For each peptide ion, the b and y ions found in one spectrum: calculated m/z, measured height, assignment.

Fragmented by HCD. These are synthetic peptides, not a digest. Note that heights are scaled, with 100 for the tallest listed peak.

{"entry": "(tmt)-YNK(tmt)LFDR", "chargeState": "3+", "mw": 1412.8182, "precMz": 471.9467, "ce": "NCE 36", "ions": [[175.119, 100, "y1"], [290.146, 3, "y2"], [393.234, 9, "b1"], [432.771, 42, "b3²⁺"], [437.214, 4, "y3"], [454.282, 4, "y5²⁺"], [489.313, 31, "b4²⁺"], [507.276, 5, "b2"], [511.303, 11, "y6²⁺"], [550.298, 6, "y4"], [562.847, 15, "b5²⁺"], [620.361, 84, "b6²⁺"], [1021.599, 1, "y6"]]}

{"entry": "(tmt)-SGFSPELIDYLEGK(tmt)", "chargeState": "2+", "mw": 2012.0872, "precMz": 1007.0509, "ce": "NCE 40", "ions": [[317.202, 24, "b1"], [374.224, 36, "b2"], [376.276, 100, "y1"], [433.297, 74, "y2"], [521.292, 52, "b3"], [562.340, 34, "y3"], [608.324, 66, "b4"], [675.424, 20, "y4"], [834.419, 51, "b6"], [838.487, 46, "y5"], [947.504, 26, "b7"], [953.514, 24, "y6"], [1066.598, 13, "y7"], [1175.615, 31, "b9"], [1179.682, 9, "y8"], [1338.678, 6, "b10"], [1405.778, 9, "y10"]]}

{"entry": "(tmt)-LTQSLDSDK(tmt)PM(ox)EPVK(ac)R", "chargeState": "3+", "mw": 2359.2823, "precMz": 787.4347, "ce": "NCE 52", "ions": [[175.119, 100, "y1"], [271.176, 1, "y4²⁺"], [343.254, 71, "b1"], [345.224, 14, "y2"], [444.302, 37, "b2"], [541.346, 58, "y4"], [572.361, 23, "b3"], [659.393, 16, "b4"], [670.388, 6, "y5"], [772.477, 3, "b5"], [887.504, 9, "b6"], [974.536, 2, "b7"], [1089.562, 9, "b8"]]}

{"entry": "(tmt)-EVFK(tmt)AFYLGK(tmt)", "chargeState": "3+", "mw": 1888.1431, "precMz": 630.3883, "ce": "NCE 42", "ions": [[359.213, 60, "b1"], [376.276, 100, "y1"], [433.297, 62, "y2"], [458.281, 36, "b2"], [481.807, 25, "b4²⁺"], [517.326, 36, "b5²⁺"], [546.381, 43, "y3"], [590.860, 37, "b6²⁺"], [605.350, 23, "b3"], [642.908, 6, "y7²⁺"], [672.392, 24, "b7²⁺"], [709.445, 35, "y4"], [716.442, 13, "y8²⁺"], [728.934, 6, "b8²⁺"], [765.976, 15, "y9²⁺"], [856.513, 22, "y5"], [927.550, 24, "y6"]]}

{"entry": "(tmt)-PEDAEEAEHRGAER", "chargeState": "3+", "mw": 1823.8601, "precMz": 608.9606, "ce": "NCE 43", "ions": [[175.119, 100, "y1"], [363.194, 66, "y6²⁺"], [432.220, 46, "y4"], [456.266, 17, "b2"], [463.234, 31, "y8²⁺"], [527.755, 20, "y9²⁺"], [571.292, 63, "b3"], [619.280, 15, "b9²⁺"], [627.795, 44, "y11²⁺"], [642.330, 21, "b4"], [685.308, 10, "y12²⁺"], [725.380, 17, "y6"], [771.372, 47, "b5"], [825.881, 24, "b13²⁺"], [900.415, 26, "b6"], [971.452, 16, "b7"]]}